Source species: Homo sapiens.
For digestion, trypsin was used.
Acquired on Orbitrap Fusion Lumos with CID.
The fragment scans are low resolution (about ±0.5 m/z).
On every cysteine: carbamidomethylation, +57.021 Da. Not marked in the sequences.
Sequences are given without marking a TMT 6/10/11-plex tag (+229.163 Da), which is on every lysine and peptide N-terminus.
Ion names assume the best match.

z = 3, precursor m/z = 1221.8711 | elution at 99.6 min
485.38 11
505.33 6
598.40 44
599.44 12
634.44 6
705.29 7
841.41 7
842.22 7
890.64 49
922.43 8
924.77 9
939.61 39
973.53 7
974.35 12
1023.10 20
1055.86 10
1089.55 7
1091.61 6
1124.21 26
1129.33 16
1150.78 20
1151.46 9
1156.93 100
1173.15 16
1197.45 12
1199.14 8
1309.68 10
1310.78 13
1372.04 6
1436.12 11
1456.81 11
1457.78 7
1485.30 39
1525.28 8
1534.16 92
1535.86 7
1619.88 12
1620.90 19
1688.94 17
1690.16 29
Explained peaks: 485.38 b3, 505.33 y2, 598.40 b4, 599.44 b4+i, 634.44 y3, 705.29 y4, 890.64 y14-98^2 or y13^2, 939.61 y14^2, 974.35 y15-98^2, 1023.10 y15^2, 1055.86 b18^2 or y16-98^2, 1089.55 y8-98, 1309.68 b12, 1436.12 y24-98^2, 1456.81 b13, 1457.78 b13+i, 1485.30 y24^2, 1619.88 b14, 1688.94 b15-98
Best match: AALIPGGLSDGQFYS[Phospho]PPES[Phospho]EAGS[Phospho]EEAEEK
Confidence: 0.85
Could also be: none
Elemental formula: C144[13C]8H236N33[15N]2O63P3; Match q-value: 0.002; From protein: STARD3 N-terminal-like protein (STARD3NL, O95772); Observed mass: 3662.591 Da